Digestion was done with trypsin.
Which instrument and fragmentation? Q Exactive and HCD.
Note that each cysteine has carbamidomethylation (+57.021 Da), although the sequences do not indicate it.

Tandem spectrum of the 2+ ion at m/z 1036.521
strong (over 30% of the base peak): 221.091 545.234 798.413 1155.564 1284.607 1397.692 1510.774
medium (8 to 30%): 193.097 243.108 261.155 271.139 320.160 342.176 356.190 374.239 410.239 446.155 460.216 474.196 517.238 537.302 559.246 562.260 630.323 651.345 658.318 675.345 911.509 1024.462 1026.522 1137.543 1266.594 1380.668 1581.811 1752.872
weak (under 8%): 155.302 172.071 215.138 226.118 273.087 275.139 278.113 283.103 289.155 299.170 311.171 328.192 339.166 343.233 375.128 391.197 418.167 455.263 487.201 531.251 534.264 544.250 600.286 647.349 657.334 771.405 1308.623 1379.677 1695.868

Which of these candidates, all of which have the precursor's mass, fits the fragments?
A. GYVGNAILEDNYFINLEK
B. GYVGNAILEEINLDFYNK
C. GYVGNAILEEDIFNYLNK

C.

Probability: 99%
Peaks accounted for: y2 at 261.155 | y3 at 374.239 | y4 at 537.302 | y5 at 651.345 | y6 at 798.413 | y8 at 1026.522 | y9 at 1155.564 | y10 at 1284.607 | y11 at 1397.692 | y12 at 1510.774 | y13 at 1581.811 | y14 at 1695.868 | y15 at 1752.872 | b2 at 221.091 | b3 at 320.160 | b6 at 562.260 | b7 at 675.345 | y10-H2O at 1266.594 | y11-H2O at 1379.677 | y11-NH3 at 1380.668 | b5-NH3 at 474.196 | b6-H2O at 544.250 | b6-NH3 at 545.234 | b7-H2O at 657.334 | b7-NH3 at 658.318 | b8-NH3 at 771.405 | a2 at 193.097 | a6 at 534.264 | a7 at 647.349 | GN internal at 172.071 | GNA internal at 243.108 | VGN internal at 271.139 | NY internal at 278.113 | NAI internal at 299.170 | VGNA internal at 342.176 | GNAI internal at 356.190 | NYL internal at 391.197 | LEED internal at 487.201